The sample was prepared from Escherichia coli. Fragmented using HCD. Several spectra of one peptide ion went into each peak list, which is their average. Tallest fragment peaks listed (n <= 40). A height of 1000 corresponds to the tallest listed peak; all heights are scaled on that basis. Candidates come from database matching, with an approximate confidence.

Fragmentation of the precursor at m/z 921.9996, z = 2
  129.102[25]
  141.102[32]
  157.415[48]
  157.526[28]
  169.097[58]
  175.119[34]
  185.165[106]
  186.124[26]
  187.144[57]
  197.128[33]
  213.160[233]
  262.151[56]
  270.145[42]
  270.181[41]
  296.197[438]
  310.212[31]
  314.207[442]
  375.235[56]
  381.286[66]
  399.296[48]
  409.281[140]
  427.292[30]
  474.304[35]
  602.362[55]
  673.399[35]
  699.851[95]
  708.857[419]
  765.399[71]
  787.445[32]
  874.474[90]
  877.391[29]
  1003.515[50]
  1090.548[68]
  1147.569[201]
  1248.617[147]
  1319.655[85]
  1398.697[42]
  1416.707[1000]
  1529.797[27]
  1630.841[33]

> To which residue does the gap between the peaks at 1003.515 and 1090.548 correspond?
Observed difference: 87.033. Matching residue: serine (S). Residue mass: 87.032.

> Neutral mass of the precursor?
1841.985 Da, the result of (m/z minus 1.00728) times 2.

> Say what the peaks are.
175.119,y1 +R
262.151,y2 +S
375.235,y3 +I
474.304,y4 +V
602.362,y6 +GA
673.399,y7 +A
787.445,y8 +N
874.474,y9 +S
1003.515,y10 +E
1090.548,y11 +S
1147.569,y12 +G
1248.617,y13 +T
1319.655,y14 +A
1416.707,y15 +P
708.857,y15++
1529.797,y16 +L
765.399,y16++
1630.841,y17 +T
213.160,b2 +VL
314.207,b3 +T
427.292,b4 +L
1398.697,y15-H2O
699.851,y15-H2O++
296.197,b3-H2O
409.281,b4-H2O
185.165,a2
399.296,a4
141.102,int PA-CO
169.097,int PA
270.145,int PAT

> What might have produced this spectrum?
* VLTLPATGSESNAGAVISR	0.99

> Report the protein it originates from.
NADPH-dependent aldehyde reductase YqhD (yqhD, Q46856), residues 136 to 154.

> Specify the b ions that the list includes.
b2, b3 and b4.

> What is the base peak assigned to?
It is y15 at m/z 1416.707: the last 15 residues (PATGSESNAGAVISR), charge 1+.

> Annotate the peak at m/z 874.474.
Peak m/z 874.474 -> y9: the last 9 residues (SNAGAVISR), charge 1+.